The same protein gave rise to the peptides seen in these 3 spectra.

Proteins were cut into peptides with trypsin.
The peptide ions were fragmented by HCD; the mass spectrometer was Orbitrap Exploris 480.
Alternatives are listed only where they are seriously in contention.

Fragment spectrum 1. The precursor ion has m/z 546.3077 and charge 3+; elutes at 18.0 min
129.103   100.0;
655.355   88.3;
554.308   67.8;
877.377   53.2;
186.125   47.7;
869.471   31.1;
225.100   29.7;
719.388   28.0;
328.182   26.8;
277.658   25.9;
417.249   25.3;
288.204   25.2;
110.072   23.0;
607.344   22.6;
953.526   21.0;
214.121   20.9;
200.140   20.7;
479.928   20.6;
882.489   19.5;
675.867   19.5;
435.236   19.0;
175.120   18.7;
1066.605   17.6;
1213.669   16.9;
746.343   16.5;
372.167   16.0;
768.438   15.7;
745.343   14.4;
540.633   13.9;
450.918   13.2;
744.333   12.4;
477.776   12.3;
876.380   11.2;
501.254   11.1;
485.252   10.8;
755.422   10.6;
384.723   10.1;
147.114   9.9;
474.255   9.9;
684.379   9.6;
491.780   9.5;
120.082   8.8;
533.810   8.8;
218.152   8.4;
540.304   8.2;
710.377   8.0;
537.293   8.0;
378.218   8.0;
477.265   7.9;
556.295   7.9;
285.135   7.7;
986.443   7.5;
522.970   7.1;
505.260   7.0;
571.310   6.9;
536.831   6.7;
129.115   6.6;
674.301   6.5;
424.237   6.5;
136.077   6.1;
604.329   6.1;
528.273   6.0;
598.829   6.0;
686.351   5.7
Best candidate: AKSHFLANITHEIR (confident, 99%)
Marked peaks:
mz,ion
110.072,imm. H
120.082,imm. F
129.115,imm. R
175.120,y1
200.140,b2
225.100,internal SH
277.658,y4++
285.135,internal HF
288.204,y2
328.182,y5++
372.167,internal SHF
378.218,b7++
384.723,y6++
417.249,y3
424.237,b4
435.236,b8++
450.918,y11+++
477.265,y8++
479.928,y12+++
485.252,internal SHFL
491.780,b9++
533.810,y9++
540.304,prec-H2O+++
540.633,prec-NH3+++
554.308,y4
571.310,b5
598.829,y10-NH3++
607.344,y10++
655.355,y5
675.867,y11++
684.379,b6
710.377,y12-H2O++
719.388,y12++
755.422,b7
768.438,y6
869.471,b8
882.489,y7
953.526,y8
1066.605,y9
1213.669,y10

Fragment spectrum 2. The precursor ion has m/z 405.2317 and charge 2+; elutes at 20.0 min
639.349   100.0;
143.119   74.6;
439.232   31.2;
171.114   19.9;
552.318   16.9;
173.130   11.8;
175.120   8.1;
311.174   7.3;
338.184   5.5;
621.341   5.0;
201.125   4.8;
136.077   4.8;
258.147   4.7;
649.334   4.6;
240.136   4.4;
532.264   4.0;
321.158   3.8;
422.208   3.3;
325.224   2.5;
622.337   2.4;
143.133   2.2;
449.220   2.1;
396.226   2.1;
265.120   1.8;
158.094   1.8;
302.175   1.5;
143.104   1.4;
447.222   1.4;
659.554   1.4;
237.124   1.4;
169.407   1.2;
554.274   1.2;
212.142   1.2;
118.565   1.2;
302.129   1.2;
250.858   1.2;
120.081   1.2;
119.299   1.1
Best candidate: GLSLTYR (confident, 99%)
Marked peaks:
mz,ion
136.077,imm. Y
143.119,a2
158.094,y1-NH3
171.114,b2
173.130,internal LS-CO
175.120,y1
201.125,internal LS
237.124,internal TY-CO
240.136,b3-H2O
258.147,b3
265.120,internal TY
302.175,internal SLT
311.174,y5-H2O++
321.158,y2-NH3
338.184,y2
396.226,prec-H2O++
422.208,y3-NH3
439.232,y3
552.318,y4
621.341,y5-H2O
639.349,y5

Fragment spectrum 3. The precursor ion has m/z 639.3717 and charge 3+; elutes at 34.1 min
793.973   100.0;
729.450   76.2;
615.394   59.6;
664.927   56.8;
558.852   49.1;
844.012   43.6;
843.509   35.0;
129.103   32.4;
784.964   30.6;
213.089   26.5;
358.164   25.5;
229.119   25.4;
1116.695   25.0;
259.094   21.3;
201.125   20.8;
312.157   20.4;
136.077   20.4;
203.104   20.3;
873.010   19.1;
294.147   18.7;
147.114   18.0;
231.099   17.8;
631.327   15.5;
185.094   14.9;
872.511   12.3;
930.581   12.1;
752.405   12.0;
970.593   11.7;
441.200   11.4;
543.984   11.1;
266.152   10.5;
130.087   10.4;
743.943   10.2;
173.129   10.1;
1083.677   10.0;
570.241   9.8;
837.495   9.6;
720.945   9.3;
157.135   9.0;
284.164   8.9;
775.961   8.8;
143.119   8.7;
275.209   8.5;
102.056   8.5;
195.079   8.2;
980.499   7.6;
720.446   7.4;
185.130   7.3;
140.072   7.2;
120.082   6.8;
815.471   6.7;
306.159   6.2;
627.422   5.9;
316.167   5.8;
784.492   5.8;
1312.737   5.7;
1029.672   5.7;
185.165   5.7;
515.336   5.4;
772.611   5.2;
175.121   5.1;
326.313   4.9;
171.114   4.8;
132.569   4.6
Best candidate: ETVEEVISVFRPLAAKK (confident, 99%)
Marked peaks:
mz,ion
102.056,a1
120.082,imm. F
129.103,y1-H2O
130.087,y1-NH3
147.114,y1
157.135,internal LA-CO
173.129,internal TV-CO
185.130,internal LA
201.125,internal TV
203.104,a2
213.089,b2-H2O
229.119,internal VE
231.099,b2
259.094,internal EE
275.209,y2
312.157,b3-H2O
358.164,internal VEE
441.200,b4-H2O
515.336,y9++
558.852,y10++
570.241,b5-H2O
615.394,y11++
627.422,y6
664.927,y12++
720.446,y13-H2O++
720.945,y13-H2O++ 13C
729.450,y13++
784.964,y14-H2O++
793.973,y14++
843.509,y15++
844.012,y15++ 13C
1029.672,y9
1116.695,y10

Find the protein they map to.
Sensory/regulatory protein RpfC (C3Y92_11755, A0A4P6HRE3, Solidesulfovibrio carbinolicus).

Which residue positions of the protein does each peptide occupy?
AKSHFLANITHEIR (118-131), ETVEEVISVFRPLAAKK (196-212), GLSLTYR (213-219).

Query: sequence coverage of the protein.
Coverage: 38 of 620 residues, 6%.